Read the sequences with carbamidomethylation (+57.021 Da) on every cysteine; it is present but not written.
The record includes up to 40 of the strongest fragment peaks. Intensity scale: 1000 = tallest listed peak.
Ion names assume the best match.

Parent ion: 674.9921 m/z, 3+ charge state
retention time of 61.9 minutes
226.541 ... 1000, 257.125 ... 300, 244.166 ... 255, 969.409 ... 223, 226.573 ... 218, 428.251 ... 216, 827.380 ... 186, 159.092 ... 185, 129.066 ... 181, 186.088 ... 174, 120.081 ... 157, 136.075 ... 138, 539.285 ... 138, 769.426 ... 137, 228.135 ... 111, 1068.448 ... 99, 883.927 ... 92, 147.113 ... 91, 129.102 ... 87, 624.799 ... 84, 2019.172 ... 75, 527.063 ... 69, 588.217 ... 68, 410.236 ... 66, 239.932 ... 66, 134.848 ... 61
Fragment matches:
y1 +K: 147.113
y2 +P: 244.166
y4 +PS: 428.251
y7 +NVQ: 769.426
y11(2+): 624.799
y15(2+): 827.380
y16(2+) +I: 883.927
b2 +AG: 129.066
b3 +Q: 257.125
b10: 969.409
y1-H2O: 129.102
y4-H2O: 410.236
y5-NH3: 539.285
int. GQ: 186.088
int. IN: 228.135
Imm-Y: 136.075
Imm-W: 159.092
ID: AGQINGYAGDVWNVQPSPK, carrying a sodium ion in place of a proton (+21.982 Da) at an undetermined site
Match confidence: 0.90
Competing matches: none found
Observed mass: 2021.954 Da

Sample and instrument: This one is from Fomitopsis pinicola. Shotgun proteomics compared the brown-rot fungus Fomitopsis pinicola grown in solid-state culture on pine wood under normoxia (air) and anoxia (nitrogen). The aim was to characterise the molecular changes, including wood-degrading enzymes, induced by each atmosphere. The protease used was trypsin. The mass spectrometer was Orbitrap Exploris 480.